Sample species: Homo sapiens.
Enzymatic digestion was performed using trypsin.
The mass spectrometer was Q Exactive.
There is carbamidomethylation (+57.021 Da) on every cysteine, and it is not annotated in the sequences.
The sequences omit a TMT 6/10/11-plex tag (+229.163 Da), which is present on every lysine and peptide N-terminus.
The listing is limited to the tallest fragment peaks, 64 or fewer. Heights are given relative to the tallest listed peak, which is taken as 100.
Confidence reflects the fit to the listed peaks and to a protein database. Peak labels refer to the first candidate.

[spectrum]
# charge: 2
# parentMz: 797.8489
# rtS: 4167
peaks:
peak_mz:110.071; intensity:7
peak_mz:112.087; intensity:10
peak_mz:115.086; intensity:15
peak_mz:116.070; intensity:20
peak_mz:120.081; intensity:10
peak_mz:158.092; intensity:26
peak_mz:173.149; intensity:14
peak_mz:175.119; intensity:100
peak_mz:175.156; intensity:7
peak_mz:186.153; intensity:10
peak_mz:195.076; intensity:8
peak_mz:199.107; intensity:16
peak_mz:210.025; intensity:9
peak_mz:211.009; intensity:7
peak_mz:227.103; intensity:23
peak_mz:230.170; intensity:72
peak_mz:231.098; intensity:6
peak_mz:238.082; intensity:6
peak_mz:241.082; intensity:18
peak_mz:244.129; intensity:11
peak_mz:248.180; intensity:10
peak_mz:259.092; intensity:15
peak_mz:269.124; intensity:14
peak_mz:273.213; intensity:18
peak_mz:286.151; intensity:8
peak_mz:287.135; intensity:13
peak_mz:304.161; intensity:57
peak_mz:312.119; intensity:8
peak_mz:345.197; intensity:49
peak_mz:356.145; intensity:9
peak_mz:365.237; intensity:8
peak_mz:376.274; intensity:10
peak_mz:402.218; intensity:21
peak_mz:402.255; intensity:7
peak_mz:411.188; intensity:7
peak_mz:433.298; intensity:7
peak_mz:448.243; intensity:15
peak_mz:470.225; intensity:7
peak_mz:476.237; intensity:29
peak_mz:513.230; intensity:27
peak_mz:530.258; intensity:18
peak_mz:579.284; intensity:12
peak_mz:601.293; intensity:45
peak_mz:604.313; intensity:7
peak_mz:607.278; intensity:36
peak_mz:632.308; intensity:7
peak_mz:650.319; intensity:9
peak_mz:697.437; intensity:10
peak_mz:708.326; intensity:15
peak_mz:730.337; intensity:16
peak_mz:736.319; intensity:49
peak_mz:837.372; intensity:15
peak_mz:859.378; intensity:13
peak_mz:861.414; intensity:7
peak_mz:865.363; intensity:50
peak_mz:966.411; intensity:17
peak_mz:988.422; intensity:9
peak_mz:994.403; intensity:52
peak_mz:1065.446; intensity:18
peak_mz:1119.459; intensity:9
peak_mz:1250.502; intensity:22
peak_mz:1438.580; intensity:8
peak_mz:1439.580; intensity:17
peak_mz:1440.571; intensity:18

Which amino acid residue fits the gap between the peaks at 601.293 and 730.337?
The residue matching the gap of 129.044 is glutamate (E), residue mass 129.043.

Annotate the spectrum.
* 175.119 = y1 +R
* 304.161 = y2 +E
* 530.258 = y4 +PE
* 601.293 = y5 +A
* 730.337 = y6 +E
* 859.378 = y7 +E
* 988.422 = y8 +E
* 1119.459 = y9 +M
* 1250.502 = y10 +M
* 345.197 = b1 +D
* 476.237 = b2 +M
* 607.278 = b3 +M
* 736.319 = b4 +E
* 865.363 = b5 +E
* 994.403 = b6 +E
* 1065.446 = b7 +A
* 158.092 = y1-NH3
* 286.151 = y2-H2O
* 287.135 = y2-NH3
* 513.230 = y4-NH3
* 448.243 = a2
* 579.284 = a3
* 708.326 = a4
* 837.372 = a5
* 966.411 = a6
* 199.107 = internal PE-CO
* 227.103 = internal PE
* 231.098 = internal EE-CO
* 241.082 = internal EE-H2O
* 259.092 = internal EE
* 356.145 = internal PEE
* 112.087 = imm(R-NH3)
* 230.170 = cleaved tag

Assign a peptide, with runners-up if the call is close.
DMMEEEAPEER 0.99

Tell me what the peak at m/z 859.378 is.
The peak at m/z 859.378 is y7: the last 7 residues (EEAPEER), charge 1+.

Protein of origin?
GON-4-like protein (GON4L, Q3T8J9), residues 1915 to 1925.

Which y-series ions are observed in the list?
y1, y2, y4, y5, y6, y7, y8, y9 and y10.